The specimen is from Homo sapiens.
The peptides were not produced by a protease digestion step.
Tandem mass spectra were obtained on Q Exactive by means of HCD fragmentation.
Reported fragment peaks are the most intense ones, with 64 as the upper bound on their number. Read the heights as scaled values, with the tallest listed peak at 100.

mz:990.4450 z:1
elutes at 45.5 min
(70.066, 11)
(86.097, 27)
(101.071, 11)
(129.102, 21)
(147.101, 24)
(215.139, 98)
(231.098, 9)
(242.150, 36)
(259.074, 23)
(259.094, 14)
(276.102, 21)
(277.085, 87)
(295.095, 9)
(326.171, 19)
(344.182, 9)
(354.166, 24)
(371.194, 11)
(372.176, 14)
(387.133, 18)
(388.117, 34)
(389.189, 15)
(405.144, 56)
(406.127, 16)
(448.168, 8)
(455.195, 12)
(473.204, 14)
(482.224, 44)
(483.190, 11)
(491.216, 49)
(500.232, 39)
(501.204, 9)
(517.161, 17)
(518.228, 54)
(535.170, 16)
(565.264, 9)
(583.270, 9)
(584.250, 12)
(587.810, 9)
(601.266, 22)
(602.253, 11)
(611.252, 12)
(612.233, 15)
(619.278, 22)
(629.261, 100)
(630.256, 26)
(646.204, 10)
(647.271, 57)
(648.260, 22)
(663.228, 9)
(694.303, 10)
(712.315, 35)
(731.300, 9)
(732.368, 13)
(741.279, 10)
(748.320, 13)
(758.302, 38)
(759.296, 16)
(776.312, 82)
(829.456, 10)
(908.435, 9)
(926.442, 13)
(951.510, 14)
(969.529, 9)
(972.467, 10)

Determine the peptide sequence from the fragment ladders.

The uncharged mass of the precursor at m/z 990.4450 (1+) is 989.438 Da.

In the y series, reading runs from the C-terminus and begins at water plus a proton (19.018):
y2 215.139: +196.121 = a gap that may be P + V (this step gives no order)
y3 344.182: +129.043 = E
y4 491.216: +147.034 = M(+15.99)
y5 619.278: +128.062 = Q
y6 732.368: +113.090 = L/I
MH+ - last y ion: 258.08 = possibly E + E

Beginning at a proton (1.007), read the b ions from the N-terminus:
b2 259.094: +258.087 = possibly E + E
b3 372.176: +113.082 = L/I
b4 500.232: +128.056 = Q
b5 647.271: +147.039 = M(+15.99)
b6 776.312: +129.041 = E
Between the last b ion and the whole peptide (MH+ - H2O): 196.12 = a gap that may be P + V (this step gives no order)

What the steps support is <258.087>LQM(ox)E<196.121>; they leave the rest open. L stands for leucine or isoleucine, which have the same mass.

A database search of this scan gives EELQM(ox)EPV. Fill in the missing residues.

258.087 = EE (calculated 258.085)
196.121 = PV (calculated 196.121)
Whole peptide: calculated 989.438 Da, measured 989.438.

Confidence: 0.99
Annotated peaks: imm P = 70.066, imm L/I = 86.097, imm Q = 101.071, y2 = 215.139, a2 = 231.098, internal LQ = 242.150, internal M(ox)E-H2O = 259.074, b2 = 259.094, internal QM(ox) = 276.102, internal M(ox)E = 277.085, y3-H2O = 326.171, y3 = 344.182, internal ELQ = 371.194, b3 = 372.176, internal QM(ox)E-H2O = 387.133, internal QM(ox)E = 405.144, y4-H2O = 473.204, b4-H2O = 482.224, y4 = 491.216, b4 = 500.232, internal ELQM(ox) = 518.228, b5-CH4SO = 583.270, y5-H2O = 601.266, y5-NH3 = 602.253, y5 = 619.278, b5-H2O = 629.261, b5 = 647.271, b6-CH4SO = 712.315, y6 = 732.368, a6 = 748.320, b6-H2O = 758.302, b6-NH3 = 759.296, b6 = 776.312, parent-CH4SO = 926.442